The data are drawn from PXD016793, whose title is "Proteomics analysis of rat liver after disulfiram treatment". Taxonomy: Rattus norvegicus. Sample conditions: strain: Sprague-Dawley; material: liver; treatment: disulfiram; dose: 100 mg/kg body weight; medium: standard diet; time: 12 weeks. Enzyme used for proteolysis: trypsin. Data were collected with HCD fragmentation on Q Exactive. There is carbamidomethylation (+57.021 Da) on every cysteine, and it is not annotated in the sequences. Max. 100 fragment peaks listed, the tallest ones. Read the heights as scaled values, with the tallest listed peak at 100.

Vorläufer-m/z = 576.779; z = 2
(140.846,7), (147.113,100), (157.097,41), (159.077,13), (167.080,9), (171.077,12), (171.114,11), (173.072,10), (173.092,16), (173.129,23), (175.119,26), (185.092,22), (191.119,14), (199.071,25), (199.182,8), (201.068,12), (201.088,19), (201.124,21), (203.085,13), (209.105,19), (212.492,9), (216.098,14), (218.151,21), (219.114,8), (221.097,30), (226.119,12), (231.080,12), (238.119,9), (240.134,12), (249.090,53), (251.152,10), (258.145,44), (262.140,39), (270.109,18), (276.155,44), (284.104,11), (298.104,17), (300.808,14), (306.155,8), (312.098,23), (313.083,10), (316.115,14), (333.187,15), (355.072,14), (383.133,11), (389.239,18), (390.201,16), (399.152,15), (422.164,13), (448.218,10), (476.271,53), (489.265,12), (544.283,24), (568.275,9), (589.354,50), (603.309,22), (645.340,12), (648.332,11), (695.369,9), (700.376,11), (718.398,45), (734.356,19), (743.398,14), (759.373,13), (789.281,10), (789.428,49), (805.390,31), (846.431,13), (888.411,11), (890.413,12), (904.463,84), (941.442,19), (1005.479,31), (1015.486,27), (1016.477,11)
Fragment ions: 147.113 -> y1+, 276.155 -> y2+, 389.239 -> y3+, 476.271 -> y4+, 589.354 -> y5+, 718.398 -> y6+, 789.428 -> y7+, 904.463 -> y8+, 249.090 -> b2+, 258.145 -> y2-H2O+, 185.092 -> b2-CH4SO+, 231.080 -> b2-H2O+, 221.097 -> a2+, 298.104 -> int DAE-H2O, 316.115 -> int DAE
Possible identities: {"M(ox)TDAELSIEK": "99%"}
Chemical formula: C47H81N11O20S; Calculated monoisotopic mass: 1151.5380 Da; Intensity explained: 41%; Bond coverage: 8 of 9; Protein match: 17-beta-hydroxysteroid dehydrogenase type 6 (ENSRNOG00000067654, A0A8I5ZNX6); Organism: Rattus norvegicus; Measured neutral mass: 1151.543 Da